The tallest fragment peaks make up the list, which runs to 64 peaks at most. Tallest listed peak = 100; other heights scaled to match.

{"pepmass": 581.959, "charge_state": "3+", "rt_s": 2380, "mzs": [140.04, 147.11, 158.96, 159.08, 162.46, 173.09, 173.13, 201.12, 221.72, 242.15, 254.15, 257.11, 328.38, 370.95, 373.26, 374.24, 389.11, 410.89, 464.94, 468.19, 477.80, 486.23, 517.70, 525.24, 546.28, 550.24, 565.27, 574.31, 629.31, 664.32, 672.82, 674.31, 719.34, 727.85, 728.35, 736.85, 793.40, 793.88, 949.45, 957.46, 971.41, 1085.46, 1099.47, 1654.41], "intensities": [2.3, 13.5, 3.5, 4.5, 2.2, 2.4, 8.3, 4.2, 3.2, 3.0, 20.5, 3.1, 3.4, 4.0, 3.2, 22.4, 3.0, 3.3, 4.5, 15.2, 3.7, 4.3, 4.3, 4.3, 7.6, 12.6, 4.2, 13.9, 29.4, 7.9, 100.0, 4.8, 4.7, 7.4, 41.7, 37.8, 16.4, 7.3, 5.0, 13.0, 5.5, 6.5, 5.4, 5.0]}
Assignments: 147.11 (y1) | 374.24 (y4) | 546.28 (y6) | 957.46 (y10) | 629.31 (y13 2+) | 672.82 (y14 2+) | 736.85 (y15 2+) | 793.40 (y16 2+) | 159.08 (b2) | 664.32 (y14-NH3 2+) | 727.85 (y15-H2O 2+) | 728.35 (y15-NH3 2+) | 254.15 (b3-H2O) | 173.13 (SL-CO internal) | 201.12 (SL internal) | 242.15 (LQ internal)
Candidate peptides: {"ASLQSGSRPGQEGDGGLK": 0.90}
Molecular formula: C70H118N24O28 | Calculated mass: 1742.8547 Da | Explained intensity: 70% | Cleavages seen: 8 of 17 | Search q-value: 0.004 | Source protein: Protein HEXIM1 (Hexim1, Q5M9G1) | Location: 51-68 | Taxon: Rattus norvegicus

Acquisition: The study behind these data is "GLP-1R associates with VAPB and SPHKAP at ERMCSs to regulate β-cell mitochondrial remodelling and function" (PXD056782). The origin of the sample is Rattus norvegicus. Conditions of this sample: material: beta cell line (insulinoma cells); extract: anti-FLAG co-immunoprecipitate, on-bead tryptic digest. For digestion, trypsin was used. Acquisition: HCD on Q Exactive.